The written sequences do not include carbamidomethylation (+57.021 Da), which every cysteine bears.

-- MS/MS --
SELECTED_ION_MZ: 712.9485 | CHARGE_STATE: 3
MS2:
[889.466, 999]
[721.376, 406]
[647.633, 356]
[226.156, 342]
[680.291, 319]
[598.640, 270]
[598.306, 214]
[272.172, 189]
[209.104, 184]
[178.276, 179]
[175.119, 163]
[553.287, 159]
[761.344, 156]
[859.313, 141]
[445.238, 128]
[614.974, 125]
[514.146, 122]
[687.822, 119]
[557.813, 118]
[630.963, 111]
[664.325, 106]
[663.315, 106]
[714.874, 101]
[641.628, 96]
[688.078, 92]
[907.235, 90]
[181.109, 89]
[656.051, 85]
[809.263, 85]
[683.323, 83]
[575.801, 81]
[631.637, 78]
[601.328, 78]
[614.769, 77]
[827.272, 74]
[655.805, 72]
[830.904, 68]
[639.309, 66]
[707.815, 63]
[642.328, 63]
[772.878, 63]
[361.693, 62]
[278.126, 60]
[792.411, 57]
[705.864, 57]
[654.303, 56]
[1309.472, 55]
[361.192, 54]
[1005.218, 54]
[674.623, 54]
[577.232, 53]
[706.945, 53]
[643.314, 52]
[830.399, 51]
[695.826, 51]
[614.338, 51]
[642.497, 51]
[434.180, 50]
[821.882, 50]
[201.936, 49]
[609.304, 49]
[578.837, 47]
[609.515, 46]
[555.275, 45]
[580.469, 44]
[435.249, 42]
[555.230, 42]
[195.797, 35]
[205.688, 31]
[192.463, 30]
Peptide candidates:
  HAS(ph)S(ph)S(ph)PESPKPAPAPGSHR | favoured
  HAS(ph)SS(ph)PES(ph)PKPAPAPGSHR | outside chance
  HASS(ph)S(ph)PES(ph)PKPAPAPGSHR | outside chance
Positional isomers that this scan does not fully resolve.
Observed mass: 2135.824 Da
Ion assignments for the leading candidate:
y1 175.119
a2 181.109
b2 209.104
b3-H3PO4 278.126
y7++ 361.192
y9++ 445.238
y5 553.287
y11++ 557.813
y12++ 601.328
precursor-H3PO4+++ 680.291
y14-NH3++ 705.864
precursor-H2O+++ 706.945
y7 721.376
y8 792.411
y9 889.466
b8-H2O 1005.218

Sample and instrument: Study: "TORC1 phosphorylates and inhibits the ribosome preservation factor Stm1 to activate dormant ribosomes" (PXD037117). The study's record names Saccharomyces cerevisiae and Homo sapiens. Sample details: extract: phosphopeptides (Fe(III)-IMAC enrichment). Instrument = Orbitrap Fusion Lumos.